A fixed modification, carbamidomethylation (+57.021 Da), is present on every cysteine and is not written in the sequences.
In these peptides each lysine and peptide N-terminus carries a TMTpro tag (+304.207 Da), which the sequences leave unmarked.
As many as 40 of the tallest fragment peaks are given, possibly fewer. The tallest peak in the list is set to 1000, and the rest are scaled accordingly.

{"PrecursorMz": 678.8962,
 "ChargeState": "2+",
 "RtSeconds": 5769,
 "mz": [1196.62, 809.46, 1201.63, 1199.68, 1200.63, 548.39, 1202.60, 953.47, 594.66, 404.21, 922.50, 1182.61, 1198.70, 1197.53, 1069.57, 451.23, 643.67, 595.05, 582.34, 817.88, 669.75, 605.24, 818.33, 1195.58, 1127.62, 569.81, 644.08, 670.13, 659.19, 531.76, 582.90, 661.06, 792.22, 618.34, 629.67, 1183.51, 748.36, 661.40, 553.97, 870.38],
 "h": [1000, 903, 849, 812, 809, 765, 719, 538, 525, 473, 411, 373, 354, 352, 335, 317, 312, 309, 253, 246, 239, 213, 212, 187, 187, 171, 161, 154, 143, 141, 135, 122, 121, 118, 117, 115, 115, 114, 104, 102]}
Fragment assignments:
y4	548.39
y7	953.47
b1	404.21
b4	809.46
b5	922.50
b6	1069.57
b7	1182.61
parent-H2O²⁺	669.75
b7 13C	1183.51
Top hit: VFEEIFIR (almost certain)
PTMs: only the fixed ones
Chemical formula: C59[13C]7H102N12[15N]2O16
Calculated monoisotopic mass: 1355.7774 Da
Precursor error: +0.3 ppm
Cleavages seen: 5 of 7

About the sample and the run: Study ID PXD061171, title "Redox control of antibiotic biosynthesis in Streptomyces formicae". The material is from Streptomyces formicae. Sample details: material: whole-cell biomass; medium: SFM agar; time: 5 days growth. Cleaved with trypsin. Precursors were fragmented using CID; instrument: Orbitrap Eclipse. Expect fragment mass errors of up to 0.5 m/z.